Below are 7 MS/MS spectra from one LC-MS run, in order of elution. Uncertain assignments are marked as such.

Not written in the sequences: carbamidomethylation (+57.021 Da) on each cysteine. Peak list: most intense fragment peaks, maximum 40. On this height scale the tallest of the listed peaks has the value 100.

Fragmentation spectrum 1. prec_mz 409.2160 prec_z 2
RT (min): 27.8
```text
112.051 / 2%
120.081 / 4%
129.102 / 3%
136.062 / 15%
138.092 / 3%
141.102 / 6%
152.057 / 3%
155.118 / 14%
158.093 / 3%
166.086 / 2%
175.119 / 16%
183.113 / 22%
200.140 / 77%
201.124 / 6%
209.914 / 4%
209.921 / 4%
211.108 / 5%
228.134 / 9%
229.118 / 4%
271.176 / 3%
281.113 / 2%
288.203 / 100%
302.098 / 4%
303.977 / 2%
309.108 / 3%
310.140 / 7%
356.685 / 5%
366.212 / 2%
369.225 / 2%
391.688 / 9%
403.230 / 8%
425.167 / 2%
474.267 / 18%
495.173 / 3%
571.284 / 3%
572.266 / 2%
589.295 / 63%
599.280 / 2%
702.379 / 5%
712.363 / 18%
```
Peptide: NLDADLR picked at isotope +1
Est. probability: 99%
Alternatives: none in contention
Formula: C33H57N11O13; Monoisotopic mass: 815.4137 Da
Annotated peaks: y1-NH3 at 158.09 | y1 at 175.12 | a2 at 200.14 | int. LD-CO at 201.12 | b2-NH3 at 211.11 | b2 at 228.13 | int. LD at 229.12 | y2-NH3 at 271.18 | y2 at 288.20 | int. DAD at 302.10 | y3 at 403.23 | y4 at 474.27 | y5-H2O at 571.28 | y5-NH3 at 572.27 | y5 at 589.30 | y6 at 702.38

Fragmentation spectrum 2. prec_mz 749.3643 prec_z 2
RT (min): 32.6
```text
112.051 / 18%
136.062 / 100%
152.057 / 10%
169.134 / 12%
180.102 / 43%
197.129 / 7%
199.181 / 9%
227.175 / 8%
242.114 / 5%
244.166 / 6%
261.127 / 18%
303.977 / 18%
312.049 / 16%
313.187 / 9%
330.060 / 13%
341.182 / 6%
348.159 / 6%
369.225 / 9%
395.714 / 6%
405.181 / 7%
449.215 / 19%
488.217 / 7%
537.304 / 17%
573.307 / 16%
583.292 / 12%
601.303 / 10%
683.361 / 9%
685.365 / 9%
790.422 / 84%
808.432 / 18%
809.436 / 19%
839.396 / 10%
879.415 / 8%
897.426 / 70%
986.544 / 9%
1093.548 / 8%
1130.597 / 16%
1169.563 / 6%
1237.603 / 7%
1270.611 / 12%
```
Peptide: LM[+15.9949]SGPVPP[+15.9949]SACPPR
Est. probability: 20%
Alternatives: LM[+15.9949]SGPVP[+15.9949]PSACPPR (confidence 20%); another sequence or form (confidence 60%)
The site of the modification is ambiguous.
Annotated peaks for the leading candidate: b2-CH4SO at 197.13 | int. SGP at 242.11 | b2 at 261.13 | b4-CH4SO at 341.18 | b3 at 348.16 | y3 at 369.23 | b4 at 405.18 | y8++ at 449.22 | b6-CH4SO at 537.30 | a6 at 573.31 | b6-H2O at 583.29 | b6 at 601.30 | y8-H2O at 879.42 | y8 at 897.43 | y10 at 1093.55 | y12 at 1237.60

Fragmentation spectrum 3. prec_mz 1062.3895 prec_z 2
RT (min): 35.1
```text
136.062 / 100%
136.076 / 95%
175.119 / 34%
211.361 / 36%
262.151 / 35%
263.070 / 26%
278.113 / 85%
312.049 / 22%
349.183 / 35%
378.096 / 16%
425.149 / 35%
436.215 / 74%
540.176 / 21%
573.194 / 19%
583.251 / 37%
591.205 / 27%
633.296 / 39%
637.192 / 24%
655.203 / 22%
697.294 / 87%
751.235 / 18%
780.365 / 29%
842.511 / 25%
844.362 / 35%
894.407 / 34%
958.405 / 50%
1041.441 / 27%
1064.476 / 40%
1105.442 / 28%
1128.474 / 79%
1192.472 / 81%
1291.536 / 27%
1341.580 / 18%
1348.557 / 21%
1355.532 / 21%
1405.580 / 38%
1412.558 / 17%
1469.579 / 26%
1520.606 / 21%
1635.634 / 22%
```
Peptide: GGYM[+15.9949]DDGGYSM[+31.9898]NFNMSSSR
Est. probability: 60%
Alternatives: GGYM[+15.9949]DDGGYSMNFNM[+31.9898]SSSR (confidence 25%)
The site of the modification is ambiguous.
Annotated peaks for the leading candidate: Imm-Y at 136.08 | y1 at 175.12 | y2 at 262.15 | int. M[+15.9949]D at 263.07 | b3 at 278.11 | y3 at 349.18 | int. M[+15.9949]DD at 378.10 | b4 at 425.15 | y4 at 436.22 | b5 at 540.18 | b6-CH4SO at 591.21 | b6-H2O at 637.19 | b6 at 655.20 | b8-H2O at 751.24 | y9 at 1105.44 | y10 at 1192.47 | y11 at 1355.53 | y12 at 1412.56 | y13 at 1469.58

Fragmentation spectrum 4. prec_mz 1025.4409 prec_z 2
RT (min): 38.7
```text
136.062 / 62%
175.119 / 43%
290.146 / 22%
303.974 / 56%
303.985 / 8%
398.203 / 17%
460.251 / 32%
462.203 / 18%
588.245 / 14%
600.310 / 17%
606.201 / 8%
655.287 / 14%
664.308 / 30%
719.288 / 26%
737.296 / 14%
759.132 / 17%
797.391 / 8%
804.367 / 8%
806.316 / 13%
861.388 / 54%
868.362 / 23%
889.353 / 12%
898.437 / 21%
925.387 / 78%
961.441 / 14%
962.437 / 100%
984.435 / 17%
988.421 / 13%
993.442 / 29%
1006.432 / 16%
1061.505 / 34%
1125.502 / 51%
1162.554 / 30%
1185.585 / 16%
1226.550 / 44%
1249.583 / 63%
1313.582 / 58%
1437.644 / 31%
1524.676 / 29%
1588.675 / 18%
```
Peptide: LGGSM[+15.9949]SGMSTVTGGM[+31.9898]GMGLDR
Est. probability: 20%
Alternatives: LGGSM[+15.9949]SGMSTVTGGMGM[+31.9898]GLDR (confidence 15%); another sequence or form (confidence 65%)
The site of the modification is ambiguous.
Annotated peaks for the leading candidate: y1 at 175.12 | y2 at 290.15 | b5-CH4SO at 398.20 | y4 at 460.25 | b5 at 462.20 | b7-H2O at 588.25 | b8-H2O at 719.29 | b8 at 737.30 | b9-H2O at 806.32 | y8 at 868.36 | precursor-CH4SO++ at 993.44 | b11-H2O at 1006.43 | y12 at 1226.55 | y13 at 1313.58 | y16 at 1588.68

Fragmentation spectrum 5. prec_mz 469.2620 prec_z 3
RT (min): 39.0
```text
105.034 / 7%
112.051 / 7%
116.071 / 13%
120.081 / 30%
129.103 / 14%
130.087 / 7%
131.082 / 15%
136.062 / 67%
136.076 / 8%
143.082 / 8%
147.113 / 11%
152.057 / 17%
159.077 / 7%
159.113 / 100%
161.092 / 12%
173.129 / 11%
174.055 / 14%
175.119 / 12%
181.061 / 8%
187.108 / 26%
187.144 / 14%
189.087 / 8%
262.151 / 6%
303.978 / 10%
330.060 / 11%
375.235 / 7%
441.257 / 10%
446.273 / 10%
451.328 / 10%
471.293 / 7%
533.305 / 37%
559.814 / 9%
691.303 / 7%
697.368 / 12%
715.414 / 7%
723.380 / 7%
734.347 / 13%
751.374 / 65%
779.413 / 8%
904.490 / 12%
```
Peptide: STVTLSW[+31.9898]KPVQK
Est. probability: 40%
Alternatives: another sequence or form (confidence 60%)
Annotated peaks: y1-H2O at 129.10 | y1-NH3 at 130.09 | y1 at 147.11 | a2 at 161.09 | b2 at 189.09 | y4 at 471.29 | y9++ at 559.81 | y7 at 904.49

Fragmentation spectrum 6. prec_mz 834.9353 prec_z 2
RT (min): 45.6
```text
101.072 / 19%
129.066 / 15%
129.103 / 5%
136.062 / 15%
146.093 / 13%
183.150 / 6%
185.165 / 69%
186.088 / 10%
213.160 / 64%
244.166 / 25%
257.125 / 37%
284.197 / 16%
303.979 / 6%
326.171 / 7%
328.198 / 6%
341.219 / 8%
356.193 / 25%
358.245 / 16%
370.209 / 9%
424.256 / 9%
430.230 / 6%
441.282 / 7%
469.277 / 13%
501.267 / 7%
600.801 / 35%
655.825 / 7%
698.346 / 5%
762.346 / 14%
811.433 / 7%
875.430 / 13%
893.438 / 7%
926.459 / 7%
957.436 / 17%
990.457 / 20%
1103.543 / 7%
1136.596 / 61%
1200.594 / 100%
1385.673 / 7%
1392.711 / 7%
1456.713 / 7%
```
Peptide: VIAGQPLDINM[+15.9949]AGEPK
Est. probability: 99%
Alternatives: none in contention
Formula: C72H121N19O24S; Monoisotopic mass: 1667.8553 Da
Annotated peaks: Imm-Q at 101.07 | int. AG at 129.07 | y1-H2O at 129.10 | a2 at 185.17 | int. GQ at 186.09 | b2 at 213.16 | y2 at 244.17 | int. AGQ at 257.13 | b3 at 284.20 | int. PLD at 326.17 | b4 at 341.22 | int. IAGQ at 370.21 | y4 at 430.23 | a5 at 441.28 | b5 at 469.28 | y5 at 501.27 | y11++ at 600.80 | y12-H2O++ at 655.83 | y7-CH4SO at 698.35 | y7 at 762.35 | y8-CH4SO at 811.43 | y8 at 875.43 | y9-CH4SO at 926.46 | y9 at 990.46 | y10 at 1103.54 | y11-CH4SO at 1136.60 | y11 at 1200.59 | y13 at 1385.67 | y14-CH4SO at 1392.71 | y14 at 1456.71

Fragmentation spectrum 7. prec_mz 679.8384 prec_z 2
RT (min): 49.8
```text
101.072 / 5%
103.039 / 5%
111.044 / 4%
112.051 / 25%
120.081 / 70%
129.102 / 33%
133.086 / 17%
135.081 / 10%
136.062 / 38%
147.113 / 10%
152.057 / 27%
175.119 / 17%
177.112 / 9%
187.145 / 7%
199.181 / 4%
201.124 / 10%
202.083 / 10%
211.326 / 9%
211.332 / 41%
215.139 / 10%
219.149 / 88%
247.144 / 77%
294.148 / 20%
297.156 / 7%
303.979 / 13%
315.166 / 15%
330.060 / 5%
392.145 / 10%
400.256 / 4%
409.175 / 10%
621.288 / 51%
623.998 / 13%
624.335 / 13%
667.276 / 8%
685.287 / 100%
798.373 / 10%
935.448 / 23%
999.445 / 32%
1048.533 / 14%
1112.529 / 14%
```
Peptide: VFISNIP[+15.9949]YDM[+15.9949]K
Est. probability: 75%
Alternatives: another sequence or form (confidence 25%)
Annotated peaks: Imm-F at 120.08 | y1-H2O at 129.10 | y1 at 147.11 | int. IS at 201.12 | int. SN at 202.08 | a2 at 219.15 | b2 at 247.14 | y2 at 294.15 | int. ISN-H2O at 297.16 | int. ISN at 315.17 | y3-NH3 at 392.15 | y3 at 409.18 | y5-CH4SO at 621.29 | y5-H2O at 667.28 | y5 at 685.29 | y6 at 798.37 | y8-CH4SO at 935.45 | y8 at 999.45 | y9-CH4SO at 1048.53 | y9 at 1112.53

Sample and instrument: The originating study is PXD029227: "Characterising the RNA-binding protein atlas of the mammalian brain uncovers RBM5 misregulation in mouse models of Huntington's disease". Source organism: Mus musculus. Sample details: material: brain hemisphere dissociated cells; genotype: wild type (R6/2 littermate); treatment: UV cross-linked (254 nm); extract: oligo(dT) pull-down of RNA-bound peptides; method: Q Exactive HF, C18 nanoLC, DDA. The digestion used trypsin. Fragmentation method: HCD.